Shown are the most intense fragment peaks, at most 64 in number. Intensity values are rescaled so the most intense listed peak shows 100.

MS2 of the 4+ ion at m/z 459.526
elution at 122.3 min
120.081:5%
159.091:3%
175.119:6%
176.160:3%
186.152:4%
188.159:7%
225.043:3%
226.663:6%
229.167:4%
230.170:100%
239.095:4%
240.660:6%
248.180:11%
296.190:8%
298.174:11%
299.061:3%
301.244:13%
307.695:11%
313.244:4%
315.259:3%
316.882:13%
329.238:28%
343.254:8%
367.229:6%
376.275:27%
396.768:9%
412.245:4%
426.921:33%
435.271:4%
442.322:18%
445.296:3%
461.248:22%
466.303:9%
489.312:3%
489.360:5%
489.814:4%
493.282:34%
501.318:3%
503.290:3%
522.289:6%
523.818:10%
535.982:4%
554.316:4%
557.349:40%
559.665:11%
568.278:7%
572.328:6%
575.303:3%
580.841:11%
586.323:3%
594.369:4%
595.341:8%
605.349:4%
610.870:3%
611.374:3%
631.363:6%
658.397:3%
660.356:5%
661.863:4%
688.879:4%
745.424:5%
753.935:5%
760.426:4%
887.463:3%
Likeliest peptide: [+229.1629]-VLDTNDRFLRK[+229.1629]
Probability correct: 0.98
Competing matches: none found
Modifications: a TMT 6/10/11-plex tag on the N-terminus and a TMT 6/10/11-plex tag on K11; Formula: C76[13C]8H141N21[15N]2O22; Calculated monoisotopic mass: 1834.0831 Da; Share of listed intensity explained: 57%; Bond coverage: 7 of 10; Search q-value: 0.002; Measured neutral mass: 1834.075 Da
Annotated peaks: [(120.081, "imm(F)"), (230.170, "tag ion"), (301.244, "a1"), (316.882, "y5^3"), (329.238, "b1"), (376.275, "y1"), (396.768, "y4^2"), (426.921, "y8^3"), (442.322, "b2"), (466.303, "y5-NH3^2"), (522.289, "b7^2"), (523.818, "y6-NH3^2"), (557.349, "b3"), (580.841, "y7-NH3^2"), (631.363, "y8-NH3^2"), (658.397, "b4"), (688.879, "y9-NH3^2"), (745.424, "y10-NH3^2"), (753.935, "y10^2"), (887.463, "b6")]

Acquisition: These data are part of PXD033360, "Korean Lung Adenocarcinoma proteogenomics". The sample analysed here came from Homo sapiens. Sample details: material: lung tissue; clinical group: never-smoker lung adenocarcinoma without EGFR or ALK alteration; extract: tryptic peptides, high-pH reversed-phase fraction, global proteome; fraction: 16. Enzyme used for proteolysis: trypsin. Spectra were acquired by HCD fragmentation; the instrument was Q Exactive.